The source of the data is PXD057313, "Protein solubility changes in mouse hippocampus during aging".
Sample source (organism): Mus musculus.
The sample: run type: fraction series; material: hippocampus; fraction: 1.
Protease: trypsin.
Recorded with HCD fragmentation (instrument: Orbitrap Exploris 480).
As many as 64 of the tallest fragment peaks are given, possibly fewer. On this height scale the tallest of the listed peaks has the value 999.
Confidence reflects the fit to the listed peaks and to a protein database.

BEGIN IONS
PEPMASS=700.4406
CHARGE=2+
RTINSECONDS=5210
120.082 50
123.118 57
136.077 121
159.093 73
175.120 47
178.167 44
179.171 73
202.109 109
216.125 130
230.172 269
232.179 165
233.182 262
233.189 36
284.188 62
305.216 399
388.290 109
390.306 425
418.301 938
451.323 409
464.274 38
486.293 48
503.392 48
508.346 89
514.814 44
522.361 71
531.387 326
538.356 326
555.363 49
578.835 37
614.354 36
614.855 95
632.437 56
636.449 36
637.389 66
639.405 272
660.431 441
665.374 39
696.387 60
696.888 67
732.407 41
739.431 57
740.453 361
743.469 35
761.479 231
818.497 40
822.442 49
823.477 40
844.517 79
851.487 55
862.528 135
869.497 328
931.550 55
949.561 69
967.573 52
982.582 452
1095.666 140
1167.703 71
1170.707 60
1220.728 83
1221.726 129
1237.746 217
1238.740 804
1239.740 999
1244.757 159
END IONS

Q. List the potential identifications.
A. [+304.2071]-IIETTSK[+304.2071] - 99%

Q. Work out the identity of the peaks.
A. y1 = 451.323, y2 = 538.356, y3 = 639.405, y4 = 740.453, y5 = 869.497, y6 = 982.582, b1 = 418.301, b2 = 531.387, b3 = 660.431, b4 = 761.479, b5 = 862.528, b6 = 949.561, y5-H2O = 851.487, b4-H2O = 743.469, b5-H2O = 844.517, b6-H2O = 931.550, a1 = 390.306, a2 = 503.392, a3 = 632.437, whole tag = 305.216

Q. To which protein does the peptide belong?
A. A-kinase anchor protein SPHKAP (Sphkap, Q6NSW3), residues 647 to 653.